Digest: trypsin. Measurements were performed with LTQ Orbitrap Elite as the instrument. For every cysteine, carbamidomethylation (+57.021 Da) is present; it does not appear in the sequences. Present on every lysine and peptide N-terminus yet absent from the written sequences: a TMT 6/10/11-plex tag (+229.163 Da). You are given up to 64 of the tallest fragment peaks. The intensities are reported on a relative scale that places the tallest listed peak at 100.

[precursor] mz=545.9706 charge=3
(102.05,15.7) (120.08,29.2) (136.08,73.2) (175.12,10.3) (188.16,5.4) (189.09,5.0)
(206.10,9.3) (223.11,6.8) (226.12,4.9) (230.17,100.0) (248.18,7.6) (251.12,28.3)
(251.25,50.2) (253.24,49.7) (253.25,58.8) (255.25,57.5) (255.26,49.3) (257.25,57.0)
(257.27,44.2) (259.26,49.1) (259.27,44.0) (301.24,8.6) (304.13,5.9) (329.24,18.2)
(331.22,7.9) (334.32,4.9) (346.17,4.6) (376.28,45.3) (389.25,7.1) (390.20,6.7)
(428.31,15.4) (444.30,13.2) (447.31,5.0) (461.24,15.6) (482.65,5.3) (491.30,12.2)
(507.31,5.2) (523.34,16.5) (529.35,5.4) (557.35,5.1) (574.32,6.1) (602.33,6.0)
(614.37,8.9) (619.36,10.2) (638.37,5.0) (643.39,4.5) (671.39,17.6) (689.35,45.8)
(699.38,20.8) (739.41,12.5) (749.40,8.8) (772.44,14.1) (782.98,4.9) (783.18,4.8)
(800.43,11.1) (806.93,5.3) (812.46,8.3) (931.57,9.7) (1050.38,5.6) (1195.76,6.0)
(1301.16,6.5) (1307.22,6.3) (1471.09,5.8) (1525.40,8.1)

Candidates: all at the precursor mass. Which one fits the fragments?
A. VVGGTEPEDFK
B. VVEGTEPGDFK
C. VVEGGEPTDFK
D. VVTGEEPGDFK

Option C. Matching the b and y ions to the spectrum gives 7 for A, 7 for B, 10 for C and 6 for D.

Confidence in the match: almost certain, 99%
Ions assigned:
Imm-E	102.05
Imm-F	120.08
intact tag	230.17
a1	301.24
b1	329.24
y1	376.28
b2	428.31
y2	523.34
a3	529.35
b3	557.35
b4	614.37
y3	638.37
b5	671.39
y4	739.41
a6	772.44
b6	800.43